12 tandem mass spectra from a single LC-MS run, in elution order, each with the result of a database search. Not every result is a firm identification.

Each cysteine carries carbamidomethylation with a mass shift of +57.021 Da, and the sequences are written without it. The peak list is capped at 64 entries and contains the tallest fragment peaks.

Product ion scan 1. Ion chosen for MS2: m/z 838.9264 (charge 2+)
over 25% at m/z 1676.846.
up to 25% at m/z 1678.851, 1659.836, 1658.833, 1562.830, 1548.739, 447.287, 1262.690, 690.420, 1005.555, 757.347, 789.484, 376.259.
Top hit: DATQNAATDVKDATKK
Confidence in the match: highly likely, 90%
Other contenders: none
Formula: C68H117N21O28
Calculated monoisotopic mass: 1675.8377 Da
Bond coverage: 5 of 15
Organism: Flavobacterium johnsoniae
Fragment annotation:
376.26: y3
447.29: y4
690.42: y6
789.48: y7
1005.56: y9
757.35: b15-17^2+
1676.85: prec

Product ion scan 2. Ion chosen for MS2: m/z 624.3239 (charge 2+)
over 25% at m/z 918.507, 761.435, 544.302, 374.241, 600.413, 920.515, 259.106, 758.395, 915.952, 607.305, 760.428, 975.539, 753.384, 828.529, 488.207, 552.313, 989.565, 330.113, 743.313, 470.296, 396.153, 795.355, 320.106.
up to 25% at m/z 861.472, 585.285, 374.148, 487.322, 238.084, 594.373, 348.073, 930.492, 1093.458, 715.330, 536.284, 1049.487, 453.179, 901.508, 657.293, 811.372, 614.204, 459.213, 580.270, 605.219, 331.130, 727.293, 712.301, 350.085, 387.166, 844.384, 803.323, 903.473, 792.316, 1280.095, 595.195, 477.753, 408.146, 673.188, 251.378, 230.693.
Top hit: GSNAGTCLINLK
Confidence in the match: almost certain, 99%
Other contenders: none
Formula: C51H90N16O18S
Calculated monoisotopic mass: 1246.6340 Da
Bond coverage: 7 of 11
Organism: Flavobacterium johnsoniae
Fragment annotation:
374.24: y3
487.32: y4
600.41: y5
760.43: y6
861.47: y7
918.51: y8
259.11: b3
387.17: b5
488.21: b6
470.30: y4-17
743.31: b8-18

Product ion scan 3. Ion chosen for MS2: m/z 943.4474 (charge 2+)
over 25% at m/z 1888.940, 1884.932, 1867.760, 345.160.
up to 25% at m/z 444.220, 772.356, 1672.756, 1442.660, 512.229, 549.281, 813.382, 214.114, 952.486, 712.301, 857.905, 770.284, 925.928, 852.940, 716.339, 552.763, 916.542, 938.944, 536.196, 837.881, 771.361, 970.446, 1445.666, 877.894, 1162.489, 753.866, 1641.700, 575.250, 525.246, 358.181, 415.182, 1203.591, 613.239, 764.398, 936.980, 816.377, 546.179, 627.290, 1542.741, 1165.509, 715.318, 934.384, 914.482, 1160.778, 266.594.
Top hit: NVMVGNNSASVVSDAYMK
Confidence in the match: highly likely, 90%
Other contenders: none
Formula: C78H128N22O28S2
Calculated monoisotopic mass: 1884.8710 Da
Bond coverage: 7 of 17
Fragment annotation:
627.29: y5
813.38: y7
1442.66: y14
771.36: y15^2+
1672.76: y16
345.16: b3
444.22: b4
816.38: b8
1445.67: b15
877.89: y17-17^2+
712.30: b7-17

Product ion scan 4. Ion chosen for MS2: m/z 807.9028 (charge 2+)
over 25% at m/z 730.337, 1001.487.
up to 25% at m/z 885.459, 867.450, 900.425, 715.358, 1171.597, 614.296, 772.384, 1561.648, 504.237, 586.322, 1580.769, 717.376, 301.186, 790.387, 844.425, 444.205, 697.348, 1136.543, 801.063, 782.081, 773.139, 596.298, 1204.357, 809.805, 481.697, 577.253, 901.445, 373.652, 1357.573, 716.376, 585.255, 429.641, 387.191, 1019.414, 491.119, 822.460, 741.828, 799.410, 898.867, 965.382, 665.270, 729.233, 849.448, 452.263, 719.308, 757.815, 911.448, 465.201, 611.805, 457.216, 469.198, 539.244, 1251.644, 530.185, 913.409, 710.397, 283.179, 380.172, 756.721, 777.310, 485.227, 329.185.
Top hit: GTGLDGLTGIPEQNDK
Confidence in the match: highly likely, 90%
Other contenders: none
Formula: C67H111N19O27
Calculated monoisotopic mass: 1613.7897 Da
Bond coverage: 7 of 15
Organism: Flavobacterium johnsoniae
Fragment annotation:
504.24: y4
730.34: y6
900.43: y8
1001.49: y9
1171.60: y11
329.19: b4
444.21: b5
715.36: b8
772.38: b9
885.46: b10
596.30: b7-18
697.35: b8-18
867.45: b10-18
301.19: a4

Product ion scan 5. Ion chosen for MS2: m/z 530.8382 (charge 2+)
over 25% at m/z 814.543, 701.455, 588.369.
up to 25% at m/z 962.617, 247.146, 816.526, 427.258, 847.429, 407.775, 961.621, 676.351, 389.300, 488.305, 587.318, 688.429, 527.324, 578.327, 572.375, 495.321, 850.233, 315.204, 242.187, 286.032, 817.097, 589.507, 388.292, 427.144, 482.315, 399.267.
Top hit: VFLIEALKK
Confidence in the match: almost certain, 99%
Other contenders: none
Formula: C52H89N11O12
Calculated monoisotopic mass: 1059.6692 Da
Bond coverage: 5 of 8
Fragment annotation:
388.29: y3
588.37: y5
701.46: y6
814.54: y7
407.78: y7^2+
961.62: y8
247.15: b2
399.27: y7-17^2+
242.19: int LK
427.26: int LIEA

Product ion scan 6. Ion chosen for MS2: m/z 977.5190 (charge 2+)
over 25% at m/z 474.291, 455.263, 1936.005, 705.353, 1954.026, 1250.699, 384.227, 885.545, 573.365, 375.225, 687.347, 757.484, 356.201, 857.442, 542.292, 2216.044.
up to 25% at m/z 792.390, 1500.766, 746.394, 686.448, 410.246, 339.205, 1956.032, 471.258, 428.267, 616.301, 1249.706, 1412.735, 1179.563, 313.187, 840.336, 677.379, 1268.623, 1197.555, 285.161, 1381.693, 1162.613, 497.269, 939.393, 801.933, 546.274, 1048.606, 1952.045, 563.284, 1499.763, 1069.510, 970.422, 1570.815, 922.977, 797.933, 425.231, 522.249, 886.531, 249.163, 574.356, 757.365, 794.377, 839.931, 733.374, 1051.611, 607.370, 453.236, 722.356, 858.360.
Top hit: AAVAAASYSNYQAIVVLDK
Confidence in the match: almost certain, 99%
Other contenders: none
Formula: C88H140N22O28
Calculated monoisotopic mass: 1953.0207 Da
Bond coverage: 13 of 18
Fragment annotation:
375.23: y3
474.29: y4
573.37: y5
686.45: y6
757.48: y7
885.55: y8
1048.61: y9
1412.74: y12
1499.76: y13
1570.82: y14
313.19: b4
384.23: b5
455.26: b6
542.29: b7
705.35: b8
792.39: b9
1069.51: b11
1197.56: b12
1381.69: b14
687.35: b8-18
1179.56: b12-18
1954.03: prec

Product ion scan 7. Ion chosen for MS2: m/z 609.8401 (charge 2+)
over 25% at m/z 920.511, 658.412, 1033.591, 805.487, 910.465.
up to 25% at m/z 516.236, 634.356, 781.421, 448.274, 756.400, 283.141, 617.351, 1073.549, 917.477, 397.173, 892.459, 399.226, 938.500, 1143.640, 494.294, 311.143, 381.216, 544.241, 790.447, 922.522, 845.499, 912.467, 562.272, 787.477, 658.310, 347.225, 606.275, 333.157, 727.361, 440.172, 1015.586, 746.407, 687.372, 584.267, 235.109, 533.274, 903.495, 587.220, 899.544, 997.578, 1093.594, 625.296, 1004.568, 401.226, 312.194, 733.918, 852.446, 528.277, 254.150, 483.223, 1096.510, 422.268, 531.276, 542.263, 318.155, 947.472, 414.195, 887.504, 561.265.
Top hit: GQIDFPITSIK
Confidence in the match: almost certain, 99%
Other contenders: none
Formula: C56H91N13O17
Calculated monoisotopic mass: 1217.6656 Da
Bond coverage: 7 of 10
Organism: Flavobacterium johnsoniae
Fragment annotation:
347.23: y3
448.27: y4
658.41: y6
805.49: y7
920.51: y8
1033.59: y9
414.20: b4
561.27: b5
658.31: b6
787.48: y7-18
903.50: y8-17
1015.59: y9-18
1143.64: y10-18
397.17: b4-17
544.24: b5-17
533.27: a5

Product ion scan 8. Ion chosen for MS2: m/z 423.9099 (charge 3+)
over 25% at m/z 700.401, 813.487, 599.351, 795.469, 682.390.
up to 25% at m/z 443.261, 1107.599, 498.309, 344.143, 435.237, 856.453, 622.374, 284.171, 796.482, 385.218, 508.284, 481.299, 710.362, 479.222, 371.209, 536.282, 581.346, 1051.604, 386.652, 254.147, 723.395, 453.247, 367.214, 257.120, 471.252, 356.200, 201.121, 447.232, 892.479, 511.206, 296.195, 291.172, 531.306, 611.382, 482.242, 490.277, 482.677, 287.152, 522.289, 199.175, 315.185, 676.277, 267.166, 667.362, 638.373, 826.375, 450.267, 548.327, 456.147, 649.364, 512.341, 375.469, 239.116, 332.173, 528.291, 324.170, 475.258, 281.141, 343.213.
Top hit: DIDILTTITHK
Confidence in the match: almost certain, 99%
Other contenders: none
Formula: C56H96N14O19
Calculated monoisotopic mass: 1268.6976 Da
Bond coverage: 7 of 10
Fragment annotation:
284.17: y2
385.22: y3
498.31: y4
599.35: y5
700.40: y6
813.49: y7
344.14: b3
367.21: y3-18
581.35: y5-18
291.17: y5-18^2+
682.39: y6-18
795.47: y7-18
201.12: a2
239.12: int TH
453.25: int TITH

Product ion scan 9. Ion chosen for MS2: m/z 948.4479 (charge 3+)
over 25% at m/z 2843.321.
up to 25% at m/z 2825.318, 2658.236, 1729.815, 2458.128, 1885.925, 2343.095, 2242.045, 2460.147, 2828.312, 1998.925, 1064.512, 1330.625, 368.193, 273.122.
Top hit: GQSIDTNQNGVPDELESYLDKTYEK
Confidence in the match: highly likely, 90%
Other contenders: none
Formula: C121H187N31O48
Calculated monoisotopic mass: 2842.3145 Da
Bond coverage: 8 of 24
Fragment annotation:
1729.82: y14
1885.93: y16
1064.51: y18^2+
2242.05: y19
2343.10: y20
2458.13: y21
2658.24: y23
273.12: b3
368.19: b4-18
2843.32: prec

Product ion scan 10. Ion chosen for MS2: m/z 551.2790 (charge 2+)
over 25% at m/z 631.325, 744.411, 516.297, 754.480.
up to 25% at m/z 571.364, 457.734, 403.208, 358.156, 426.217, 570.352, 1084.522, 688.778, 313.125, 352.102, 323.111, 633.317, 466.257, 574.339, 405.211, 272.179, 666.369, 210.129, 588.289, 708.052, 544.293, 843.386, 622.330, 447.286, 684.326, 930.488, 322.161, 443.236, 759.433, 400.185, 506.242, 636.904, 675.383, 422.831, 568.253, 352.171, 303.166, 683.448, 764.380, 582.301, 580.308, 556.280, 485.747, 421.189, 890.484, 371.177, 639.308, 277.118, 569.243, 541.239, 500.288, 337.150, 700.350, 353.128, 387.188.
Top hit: GNWLDLPMR
Confidence in the match: almost certain, 99%
Other contenders: none
Formula: C49H76N14O13S
Calculated monoisotopic mass: 1100.5437 Da
Bond coverage: 5 of 8
Organism: Flavobacterium johnsoniae
Fragment annotation:
403.21: y3
516.30: y4
631.33: y5
744.41: y6
930.49: y7
358.16: b3
568.25: b5-18
569.24: b5-17

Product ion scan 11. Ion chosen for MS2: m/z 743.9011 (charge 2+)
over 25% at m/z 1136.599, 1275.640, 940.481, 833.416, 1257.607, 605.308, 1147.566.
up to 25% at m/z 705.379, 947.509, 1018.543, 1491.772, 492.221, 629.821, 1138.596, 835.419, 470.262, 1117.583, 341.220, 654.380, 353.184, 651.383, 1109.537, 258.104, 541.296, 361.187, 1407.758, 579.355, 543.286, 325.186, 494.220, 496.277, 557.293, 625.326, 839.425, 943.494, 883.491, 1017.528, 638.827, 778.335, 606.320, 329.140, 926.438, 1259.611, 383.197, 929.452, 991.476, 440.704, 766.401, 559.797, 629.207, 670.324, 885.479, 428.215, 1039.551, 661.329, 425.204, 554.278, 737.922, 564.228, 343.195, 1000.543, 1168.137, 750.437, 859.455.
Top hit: LVQEALEVLMEGR
Confidence in the match: almost certain, 99%
Other contenders: none
Formula: C64H111N17O21S
Calculated monoisotopic mass: 1485.7861 Da
Bond coverage: 7 of 12
Fragment annotation:
361.19: y3
492.22: y4
605.31: y5
833.42: y7
1017.53: y9
341.22: b3
470.26: b4
541.30: b5
654.38: b6
1257.61: y11-17
766.40: b7-17
428.22: int VQEA

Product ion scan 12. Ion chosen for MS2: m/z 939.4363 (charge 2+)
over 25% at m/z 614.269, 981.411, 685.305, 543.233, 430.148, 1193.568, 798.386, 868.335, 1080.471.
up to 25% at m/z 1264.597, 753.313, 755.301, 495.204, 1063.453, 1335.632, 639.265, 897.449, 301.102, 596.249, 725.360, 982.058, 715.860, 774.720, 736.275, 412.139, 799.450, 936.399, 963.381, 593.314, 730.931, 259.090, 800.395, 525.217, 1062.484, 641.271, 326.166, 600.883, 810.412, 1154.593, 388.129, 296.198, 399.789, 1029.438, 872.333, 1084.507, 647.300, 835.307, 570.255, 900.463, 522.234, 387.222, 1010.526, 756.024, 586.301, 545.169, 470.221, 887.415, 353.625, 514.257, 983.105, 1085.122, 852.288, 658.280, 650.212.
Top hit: LTERFSYLQDYVDND
Confidence in the match: about even, 60%
Other contenders: other - about even, 40%
Fragment annotation:
868.34: y7
981.41: y8
897.45: b7
1010.53: b8
326.17: b3-18

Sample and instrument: The sample analysed here came from Flavobacterium johnsoniae. For digestion, trypsin was used. What were the spectra measured on? timsTOF Pro.